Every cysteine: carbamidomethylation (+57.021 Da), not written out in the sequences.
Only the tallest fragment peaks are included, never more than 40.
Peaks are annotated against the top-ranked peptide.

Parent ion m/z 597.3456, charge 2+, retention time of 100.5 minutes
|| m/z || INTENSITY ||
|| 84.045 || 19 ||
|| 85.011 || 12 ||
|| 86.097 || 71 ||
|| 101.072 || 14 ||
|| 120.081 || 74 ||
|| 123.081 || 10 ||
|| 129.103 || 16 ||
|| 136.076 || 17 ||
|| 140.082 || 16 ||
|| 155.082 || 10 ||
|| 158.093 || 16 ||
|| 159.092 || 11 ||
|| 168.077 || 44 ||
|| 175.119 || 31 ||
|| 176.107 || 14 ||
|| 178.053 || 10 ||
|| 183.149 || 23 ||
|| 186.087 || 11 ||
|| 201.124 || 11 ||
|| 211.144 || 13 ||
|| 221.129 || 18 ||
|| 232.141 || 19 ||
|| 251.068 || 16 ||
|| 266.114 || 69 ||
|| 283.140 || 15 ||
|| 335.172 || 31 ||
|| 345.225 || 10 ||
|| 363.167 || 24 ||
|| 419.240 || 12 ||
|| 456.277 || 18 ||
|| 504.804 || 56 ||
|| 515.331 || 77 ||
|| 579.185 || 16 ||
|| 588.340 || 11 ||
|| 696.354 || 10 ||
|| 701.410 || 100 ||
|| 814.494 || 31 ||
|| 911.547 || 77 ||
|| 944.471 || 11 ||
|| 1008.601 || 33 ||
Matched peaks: 175.119 y1 +R; 232.141 y2 +G; 345.225 y3 +I; 515.331 y5 +GL; 701.410 y6 +W; 814.494 y7 +L; 911.547 y8 +P; 456.277 y8^2; 1008.601 y9 +P; 504.804 y9^2; 186.087 b2 +QG; 283.140 b3 +P; 168.077 b2-H2O; 266.114 b3-NH3; 363.167 b4-NH3; 101.072 a1; 158.093 a2; 588.340 prec-H2O^2; 155.082 internal GP; 183.149 internal PL-CO; 211.144 internal PL; 84.045 immonium Q-NH3; 86.097 immonium L/I; 159.092 immonium W
Top candidate: QGPPLWGLIGR
Posterior probability: 0.99
PTMs: none
Calculated monoisotopic mass: 1192.6717 Da
Precursor error: +4.2 ppm
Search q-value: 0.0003
Precursor neutral mass: 1192.677 Da
Stretches of unproven order: Q1-G2, G7-L8

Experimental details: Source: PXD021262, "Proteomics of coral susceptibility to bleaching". Experimental condition: organism: Montipora capitata; material: coral tissue and skeletal matrix. The digestion used trypsin. MS instrument: Q Exactive | fragmentation: HCD.